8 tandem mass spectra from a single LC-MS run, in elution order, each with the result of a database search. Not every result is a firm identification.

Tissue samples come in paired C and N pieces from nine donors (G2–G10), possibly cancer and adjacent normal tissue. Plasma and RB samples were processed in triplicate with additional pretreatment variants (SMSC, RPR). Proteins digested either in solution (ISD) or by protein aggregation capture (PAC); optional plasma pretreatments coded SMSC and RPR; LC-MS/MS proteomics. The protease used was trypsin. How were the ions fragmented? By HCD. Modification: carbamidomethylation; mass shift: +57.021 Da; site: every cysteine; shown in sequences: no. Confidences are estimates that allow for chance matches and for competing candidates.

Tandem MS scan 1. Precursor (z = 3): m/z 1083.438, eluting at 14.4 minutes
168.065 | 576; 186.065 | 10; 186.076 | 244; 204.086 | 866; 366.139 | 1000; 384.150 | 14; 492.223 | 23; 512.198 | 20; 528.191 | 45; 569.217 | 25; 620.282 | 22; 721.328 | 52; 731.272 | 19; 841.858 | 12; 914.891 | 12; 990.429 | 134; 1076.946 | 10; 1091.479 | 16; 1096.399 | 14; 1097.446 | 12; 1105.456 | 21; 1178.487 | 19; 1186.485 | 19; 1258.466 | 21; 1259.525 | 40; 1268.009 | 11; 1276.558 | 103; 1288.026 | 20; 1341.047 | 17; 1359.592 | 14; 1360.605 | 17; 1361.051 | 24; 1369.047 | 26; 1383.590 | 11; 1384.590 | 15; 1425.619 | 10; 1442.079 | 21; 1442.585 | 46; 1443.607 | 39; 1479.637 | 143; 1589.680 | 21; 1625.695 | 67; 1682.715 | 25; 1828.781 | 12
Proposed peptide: N(HexNAc5Hex5Fuc1)ATPGDTGAGCQK, 90%
Elemental formula: C125H206N22O75S; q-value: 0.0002
Ions assigned: 492.223 -> y4 | 620.282 -> y6 | 721.328 -> y7 | 990.429 -> y10 | 1091.479 -> y11 | 168.065 -> oxonium HexNAc-2H2O | 186.076 -> oxonium HexNAc-H2O | 204.086 -> oxonium HexNAc | 366.139 -> oxonium HexHexNAc | 512.198 -> oxonium HexHexNAcFuc | 528.191 -> oxonium Hex2HexNAc | 841.858 -> Y2^2+ | 914.891 -> Y2+Fuc^2+ | 1276.558 -> Y0 | 1479.637 -> Y1 | 1625.695 -> Y1+Fuc | 1682.715 -> Y2 | 1828.781 -> Y2+Fuc

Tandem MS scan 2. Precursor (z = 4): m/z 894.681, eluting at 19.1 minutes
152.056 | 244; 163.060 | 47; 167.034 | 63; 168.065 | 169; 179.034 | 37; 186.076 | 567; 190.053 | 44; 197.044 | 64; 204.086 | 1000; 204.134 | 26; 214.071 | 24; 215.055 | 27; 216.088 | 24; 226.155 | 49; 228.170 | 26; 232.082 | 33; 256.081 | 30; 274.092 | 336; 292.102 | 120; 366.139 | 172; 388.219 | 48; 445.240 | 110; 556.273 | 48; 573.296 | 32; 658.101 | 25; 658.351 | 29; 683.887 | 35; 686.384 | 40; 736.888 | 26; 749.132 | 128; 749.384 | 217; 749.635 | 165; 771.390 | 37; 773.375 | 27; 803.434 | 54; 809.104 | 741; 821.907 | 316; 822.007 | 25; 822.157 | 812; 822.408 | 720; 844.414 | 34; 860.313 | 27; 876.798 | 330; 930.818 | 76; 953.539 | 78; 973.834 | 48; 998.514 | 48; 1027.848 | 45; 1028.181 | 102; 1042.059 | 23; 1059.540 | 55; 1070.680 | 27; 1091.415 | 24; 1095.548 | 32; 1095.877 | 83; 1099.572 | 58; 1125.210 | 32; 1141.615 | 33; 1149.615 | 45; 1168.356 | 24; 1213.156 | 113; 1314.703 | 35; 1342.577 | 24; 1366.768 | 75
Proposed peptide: KVDGGGTSAASKPKSTPAVIQGPSGK, carrying O-linked sugar of composition HexNAc2Hex1NeuAc2 (+1150.402 Da) at an undetermined site, 90%
Ions assigned: 204.134 -> y2 | 388.219 -> y4 | 445.240 -> y5 | 573.296 -> y6 | 686.384 -> y7 | 953.539 -> y10 | 1141.615 -> y12 | 1366.768 -> y14 | 683.887 -> y14^2+ | 1042.059 -> y23^2+ | 1099.572 -> y24^2+ | 228.170 -> b2 | 773.375 -> b9 | 844.414 -> b10 | 1059.540 -> b12 | 736.888 -> b16^2+ | 556.273 -> y6-NH3 | 168.065 -> oxonium HexNAc-2H2O | 186.076 -> oxonium HexNAc-H2O | 204.086 -> oxonium HexNAc | 274.092 -> oxonium NeuAc-H2O | 292.102 -> oxonium NeuAc | 366.139 -> oxonium HexHexNAc | 809.104 -> Y0^3+ | 876.798 -> Y1^3+ | 1213.156 -> Y0^2+ | 1314.703 -> Y1^2+ | 226.155 -> internal KP

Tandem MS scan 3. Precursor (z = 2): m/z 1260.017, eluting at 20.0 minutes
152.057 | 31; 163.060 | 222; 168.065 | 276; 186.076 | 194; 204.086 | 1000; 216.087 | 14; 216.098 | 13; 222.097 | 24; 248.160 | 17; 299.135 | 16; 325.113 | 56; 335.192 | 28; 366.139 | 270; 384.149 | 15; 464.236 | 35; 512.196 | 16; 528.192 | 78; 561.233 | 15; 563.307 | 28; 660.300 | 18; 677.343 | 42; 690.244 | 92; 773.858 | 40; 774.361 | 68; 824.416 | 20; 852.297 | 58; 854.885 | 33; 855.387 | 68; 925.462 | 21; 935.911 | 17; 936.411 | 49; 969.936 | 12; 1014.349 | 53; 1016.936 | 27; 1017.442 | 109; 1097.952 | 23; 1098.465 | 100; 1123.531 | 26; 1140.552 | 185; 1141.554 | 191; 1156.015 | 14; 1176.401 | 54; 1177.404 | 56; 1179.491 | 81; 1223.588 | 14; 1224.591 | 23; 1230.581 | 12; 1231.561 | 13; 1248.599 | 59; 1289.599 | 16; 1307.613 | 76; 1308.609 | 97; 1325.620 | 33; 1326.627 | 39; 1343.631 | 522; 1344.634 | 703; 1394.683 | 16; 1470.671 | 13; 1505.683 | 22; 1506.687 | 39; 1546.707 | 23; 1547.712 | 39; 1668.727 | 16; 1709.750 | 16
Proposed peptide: NTTFNVESTK with an N-glycan of about 1378 Da, composition not settled, 90%
Ions assigned: 248.160 -> y2 | 335.192 -> y3 | 464.236 -> y4 | 563.307 -> y5 | 677.343 -> y6 | 824.416 -> y7 | 925.462 -> y8 | 216.098 -> b2 | 299.135 -> b3-H2O | 561.233 -> b5-NH3 | 660.300 -> b6-NH3 | 168.065 -> oxonium HexNAc-2H2O | 186.076 -> oxonium HexNAc-H2O | 204.086 -> oxonium HexNAc | 366.139 -> oxonium HexHexNAc | 528.192 -> oxonium Hex2HexNAc | 773.858 -> Y2^2+ | 854.885 -> Y3^2+ | 935.911 -> Y4^2+ | 1016.936 -> Y5^2+ | 1140.552 -> Y0 | 1343.631 -> Y1 | 1546.707 -> Y2 | 774.361 -> Y2^2+ M+1 | 855.387 -> Y3^2+ M+1 | 1141.554 -> Y0 M+1 | 1344.634 -> Y1 M+1 | 1547.712 -> Y2 M+1

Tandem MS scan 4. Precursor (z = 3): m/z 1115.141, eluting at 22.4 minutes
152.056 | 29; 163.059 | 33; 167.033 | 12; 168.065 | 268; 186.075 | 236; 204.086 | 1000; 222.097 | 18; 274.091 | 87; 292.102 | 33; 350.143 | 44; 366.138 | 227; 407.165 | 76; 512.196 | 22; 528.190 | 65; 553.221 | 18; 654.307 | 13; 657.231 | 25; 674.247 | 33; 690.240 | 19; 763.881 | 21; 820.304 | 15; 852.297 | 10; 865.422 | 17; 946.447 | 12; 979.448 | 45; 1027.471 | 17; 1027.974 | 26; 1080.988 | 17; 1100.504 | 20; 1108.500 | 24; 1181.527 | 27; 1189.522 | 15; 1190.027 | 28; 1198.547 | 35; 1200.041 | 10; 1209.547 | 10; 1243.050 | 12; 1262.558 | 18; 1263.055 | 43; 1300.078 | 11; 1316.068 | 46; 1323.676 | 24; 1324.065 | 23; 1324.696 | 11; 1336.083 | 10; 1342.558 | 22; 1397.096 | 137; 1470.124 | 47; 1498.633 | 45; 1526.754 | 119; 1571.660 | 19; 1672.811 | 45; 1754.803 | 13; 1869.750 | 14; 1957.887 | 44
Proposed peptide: unassigned

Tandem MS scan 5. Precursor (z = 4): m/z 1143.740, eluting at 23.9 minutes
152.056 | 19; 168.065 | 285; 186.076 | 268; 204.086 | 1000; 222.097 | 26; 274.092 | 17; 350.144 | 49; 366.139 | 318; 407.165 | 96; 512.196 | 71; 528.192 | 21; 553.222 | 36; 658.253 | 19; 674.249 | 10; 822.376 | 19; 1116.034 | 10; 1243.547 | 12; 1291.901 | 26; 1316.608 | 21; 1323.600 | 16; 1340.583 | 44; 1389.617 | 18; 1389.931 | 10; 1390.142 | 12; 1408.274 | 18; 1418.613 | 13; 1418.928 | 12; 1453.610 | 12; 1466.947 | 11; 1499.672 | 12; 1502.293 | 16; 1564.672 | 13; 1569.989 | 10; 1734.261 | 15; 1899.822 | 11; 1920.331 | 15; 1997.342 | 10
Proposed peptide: not identified

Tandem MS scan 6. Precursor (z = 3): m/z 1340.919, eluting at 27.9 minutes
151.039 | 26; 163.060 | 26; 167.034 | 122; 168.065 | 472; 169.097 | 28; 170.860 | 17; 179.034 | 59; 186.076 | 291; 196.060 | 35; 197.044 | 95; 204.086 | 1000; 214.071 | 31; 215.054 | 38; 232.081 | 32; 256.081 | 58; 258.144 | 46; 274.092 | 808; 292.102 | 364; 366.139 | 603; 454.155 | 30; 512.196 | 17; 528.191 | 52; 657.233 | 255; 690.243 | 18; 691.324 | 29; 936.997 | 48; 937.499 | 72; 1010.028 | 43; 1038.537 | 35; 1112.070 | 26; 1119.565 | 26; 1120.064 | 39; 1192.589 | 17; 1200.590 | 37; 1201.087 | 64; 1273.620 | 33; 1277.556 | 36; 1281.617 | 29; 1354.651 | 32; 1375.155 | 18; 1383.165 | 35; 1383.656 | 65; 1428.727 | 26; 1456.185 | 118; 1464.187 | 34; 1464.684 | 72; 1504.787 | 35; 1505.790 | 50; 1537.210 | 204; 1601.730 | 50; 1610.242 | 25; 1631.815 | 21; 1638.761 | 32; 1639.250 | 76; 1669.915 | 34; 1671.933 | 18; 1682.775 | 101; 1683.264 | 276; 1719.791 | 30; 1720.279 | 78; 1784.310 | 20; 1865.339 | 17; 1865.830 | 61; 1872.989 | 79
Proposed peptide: none found

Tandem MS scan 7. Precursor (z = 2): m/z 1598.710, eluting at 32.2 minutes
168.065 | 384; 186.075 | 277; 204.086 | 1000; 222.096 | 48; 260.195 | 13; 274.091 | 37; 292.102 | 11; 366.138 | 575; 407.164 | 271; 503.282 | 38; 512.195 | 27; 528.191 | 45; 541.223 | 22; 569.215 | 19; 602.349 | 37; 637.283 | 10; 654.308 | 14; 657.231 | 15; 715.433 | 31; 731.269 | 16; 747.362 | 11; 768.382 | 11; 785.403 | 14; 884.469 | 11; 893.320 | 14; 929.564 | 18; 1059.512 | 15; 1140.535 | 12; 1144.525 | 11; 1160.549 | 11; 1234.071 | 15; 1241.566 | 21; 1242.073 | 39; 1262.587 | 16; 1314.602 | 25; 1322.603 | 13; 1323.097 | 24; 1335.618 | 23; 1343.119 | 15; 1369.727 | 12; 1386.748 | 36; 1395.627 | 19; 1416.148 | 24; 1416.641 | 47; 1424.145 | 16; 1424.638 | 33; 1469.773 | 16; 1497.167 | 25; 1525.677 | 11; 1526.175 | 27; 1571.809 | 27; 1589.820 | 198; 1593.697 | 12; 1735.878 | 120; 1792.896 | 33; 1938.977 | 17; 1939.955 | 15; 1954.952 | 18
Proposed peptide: EVNDTLLVNELK carrying about 1810 Da of N-glycan of unsettled composition, 90%
Ions assigned: 260.195 -> y2 | 503.282 -> y4 | 602.349 -> y5 | 715.433 -> y6 | 929.564 -> y8 | 785.403 -> b7 | 884.469 -> b8 | 541.223 -> b5-H2O | 654.308 -> b6-H2O | 768.382 -> b7-NH3 | 168.065 -> oxonium HexNAc-2H2O | 186.075 -> oxonium HexNAc-H2O | 204.086 -> oxonium HexNAc | 366.138 -> oxonium HexHexNAc | 512.195 -> oxonium HexHexNAcFuc | 528.191 -> oxonium Hex2HexNAc | 1386.748 -> Y0 | 1589.820 -> Y1 | 1735.878 -> Y1+Fuc | 1792.896 -> Y2 | 1954.952 -> Y3

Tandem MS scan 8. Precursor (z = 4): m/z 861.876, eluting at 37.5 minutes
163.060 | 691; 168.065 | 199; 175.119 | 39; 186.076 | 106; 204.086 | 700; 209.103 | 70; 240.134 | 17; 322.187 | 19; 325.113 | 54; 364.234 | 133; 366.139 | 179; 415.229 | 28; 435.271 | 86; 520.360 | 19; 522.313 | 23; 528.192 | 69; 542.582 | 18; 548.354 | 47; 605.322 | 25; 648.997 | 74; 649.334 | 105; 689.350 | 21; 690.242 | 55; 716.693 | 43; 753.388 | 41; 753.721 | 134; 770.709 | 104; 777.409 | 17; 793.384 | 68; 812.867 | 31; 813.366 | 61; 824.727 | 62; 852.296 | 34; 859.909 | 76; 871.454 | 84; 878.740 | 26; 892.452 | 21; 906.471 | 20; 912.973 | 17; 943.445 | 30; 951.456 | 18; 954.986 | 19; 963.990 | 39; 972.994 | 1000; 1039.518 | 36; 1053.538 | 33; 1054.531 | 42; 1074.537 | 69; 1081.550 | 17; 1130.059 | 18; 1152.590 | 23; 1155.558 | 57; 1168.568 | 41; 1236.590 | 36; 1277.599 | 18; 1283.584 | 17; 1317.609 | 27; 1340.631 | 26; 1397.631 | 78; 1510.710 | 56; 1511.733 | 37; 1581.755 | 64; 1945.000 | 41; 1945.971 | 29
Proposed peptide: unknown